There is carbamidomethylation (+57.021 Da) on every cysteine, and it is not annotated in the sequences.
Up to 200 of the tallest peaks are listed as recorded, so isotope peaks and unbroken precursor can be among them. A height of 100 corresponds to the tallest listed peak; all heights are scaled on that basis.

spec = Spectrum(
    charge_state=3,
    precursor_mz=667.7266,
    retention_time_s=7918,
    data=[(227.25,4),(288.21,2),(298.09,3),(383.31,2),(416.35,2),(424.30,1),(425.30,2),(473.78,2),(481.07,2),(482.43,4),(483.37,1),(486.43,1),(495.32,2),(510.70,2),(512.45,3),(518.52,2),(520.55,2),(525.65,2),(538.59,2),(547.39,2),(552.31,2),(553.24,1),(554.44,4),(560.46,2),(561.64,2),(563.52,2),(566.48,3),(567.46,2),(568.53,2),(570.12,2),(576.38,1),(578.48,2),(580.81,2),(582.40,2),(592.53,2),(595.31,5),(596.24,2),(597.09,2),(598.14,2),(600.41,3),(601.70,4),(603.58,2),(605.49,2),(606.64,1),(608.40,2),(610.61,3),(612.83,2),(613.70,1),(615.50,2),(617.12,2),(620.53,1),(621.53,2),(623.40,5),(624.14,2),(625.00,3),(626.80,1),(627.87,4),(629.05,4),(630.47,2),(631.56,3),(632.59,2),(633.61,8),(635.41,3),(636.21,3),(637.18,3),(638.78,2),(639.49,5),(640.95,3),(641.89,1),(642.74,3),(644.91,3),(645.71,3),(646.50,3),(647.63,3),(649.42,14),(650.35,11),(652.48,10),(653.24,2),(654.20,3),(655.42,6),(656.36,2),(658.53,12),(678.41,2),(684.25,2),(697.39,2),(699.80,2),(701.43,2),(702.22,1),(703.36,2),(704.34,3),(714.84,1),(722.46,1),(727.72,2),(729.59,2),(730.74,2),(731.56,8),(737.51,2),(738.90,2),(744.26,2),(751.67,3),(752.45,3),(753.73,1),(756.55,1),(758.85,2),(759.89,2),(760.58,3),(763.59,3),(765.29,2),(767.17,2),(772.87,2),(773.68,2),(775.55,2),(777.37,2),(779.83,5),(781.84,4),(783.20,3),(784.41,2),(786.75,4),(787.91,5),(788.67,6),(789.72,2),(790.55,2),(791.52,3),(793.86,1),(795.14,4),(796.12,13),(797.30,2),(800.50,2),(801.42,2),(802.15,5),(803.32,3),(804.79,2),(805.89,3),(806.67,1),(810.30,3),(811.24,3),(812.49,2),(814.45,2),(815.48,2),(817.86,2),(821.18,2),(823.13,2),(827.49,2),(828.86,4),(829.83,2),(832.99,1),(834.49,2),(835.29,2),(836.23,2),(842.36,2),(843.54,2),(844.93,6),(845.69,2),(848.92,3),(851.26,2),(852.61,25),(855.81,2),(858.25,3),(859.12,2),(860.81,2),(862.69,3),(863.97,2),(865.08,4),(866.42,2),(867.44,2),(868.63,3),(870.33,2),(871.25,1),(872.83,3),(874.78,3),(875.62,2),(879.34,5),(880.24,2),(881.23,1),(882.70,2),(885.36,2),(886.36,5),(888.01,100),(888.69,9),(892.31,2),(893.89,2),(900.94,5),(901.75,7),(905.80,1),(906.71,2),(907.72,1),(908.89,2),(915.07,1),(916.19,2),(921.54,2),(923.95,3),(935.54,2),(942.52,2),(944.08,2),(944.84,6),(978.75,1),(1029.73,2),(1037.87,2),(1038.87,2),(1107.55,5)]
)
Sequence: LLALESQHAGLSWLTILK[Label:13C(6)15N(2)]
Conf.: 0.99
PTMs: a heavy SILAC label on K18 | Theoretical neutral mass: 2000.1550 Da | Share of listed intensity explained: 21% | Protein match: DNA-3-methyladenine glycosidase (NWMN_1559, A0A0H3K8Z2) | Taxon: Staphylococcus aureus | Measured neutral mass: 2000.158 Da | Stretches of unproven order: E5-L11, S12-K18
Explained peaks: 868.63 is y7; 796.12 is y14++; 852.61 is y15++; 888.01 is y16++; 227.25 is b2

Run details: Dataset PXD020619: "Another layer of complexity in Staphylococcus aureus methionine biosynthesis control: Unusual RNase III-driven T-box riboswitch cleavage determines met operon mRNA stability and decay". Source species: Staphylococcus aureus subsp. aureus str. Newman. Enzyme used for proteolysis: trypsin. How were the ions fragmented? By CID. Expect fragment mass errors of up to 0.5 m/z.